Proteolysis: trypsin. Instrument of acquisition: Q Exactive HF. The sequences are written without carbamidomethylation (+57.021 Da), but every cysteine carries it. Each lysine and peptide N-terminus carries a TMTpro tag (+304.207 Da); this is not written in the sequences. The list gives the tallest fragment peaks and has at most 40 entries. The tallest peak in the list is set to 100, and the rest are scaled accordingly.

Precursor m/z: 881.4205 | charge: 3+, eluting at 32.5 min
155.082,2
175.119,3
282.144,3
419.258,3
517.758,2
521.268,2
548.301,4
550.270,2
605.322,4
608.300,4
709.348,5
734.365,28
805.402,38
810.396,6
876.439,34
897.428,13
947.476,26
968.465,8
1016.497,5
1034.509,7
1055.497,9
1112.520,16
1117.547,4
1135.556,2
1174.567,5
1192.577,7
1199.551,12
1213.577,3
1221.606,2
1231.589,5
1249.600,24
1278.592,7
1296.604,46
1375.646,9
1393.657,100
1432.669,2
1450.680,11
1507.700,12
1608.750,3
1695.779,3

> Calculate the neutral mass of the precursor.
2641.240 Da; that is (m/z − 1.00728) times 3.

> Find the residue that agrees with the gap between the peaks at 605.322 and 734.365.
Gap of 129.043 observed, consistent with residue mass 129.043 for glutamate (E).

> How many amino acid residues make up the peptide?
It has 26 residues.

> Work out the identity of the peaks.
175.119,y1 +R
521.268,y5
608.300,y6 +S
709.348,y7 +T
810.396,y8 +T
897.428,y9 +S
968.465,y10 +A
1055.497,y11 +S
1112.520,y12 +G
1199.551,y13 +S
1296.604,y14 +P
1393.657,y15 +P
1450.680,y16 +G
1507.700,y17 +G
1608.750,y18 +T
1695.779,y19 +S
419.258,b1 +N
548.301,b2 +E
605.322,b3 +G
734.365,b4 +E
805.402,b5 +A
876.439,b6 +A
947.476,b7 +A
1034.509,b8 +S
1135.556,b9 +T
1192.577,b10 +G
1249.600,b11 +G
1278.592,y14-H2O
1375.646,y15-H2O
1432.669,y16-H2O
1016.497,b8-H2O
1117.547,b9-H2O
1174.567,b10-H2O
1231.589,b11-H2O
1221.606,a11
155.082,int. GP
282.144,int. PPS

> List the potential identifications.
NEGEAAASTGGPPSGSASTTSSSTAR, secure

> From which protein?
Cyclin-dependent kinase 5 activator (Cdk5r2, A6JVW4), residues 327 to 352.

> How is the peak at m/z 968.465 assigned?
Identity of m/z 968.465: y10 - the last 10 residues (ASTTSSSTAR), charge 1+.

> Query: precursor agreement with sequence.
Error in ppm: +0.3 (calculated m/z 881.4202).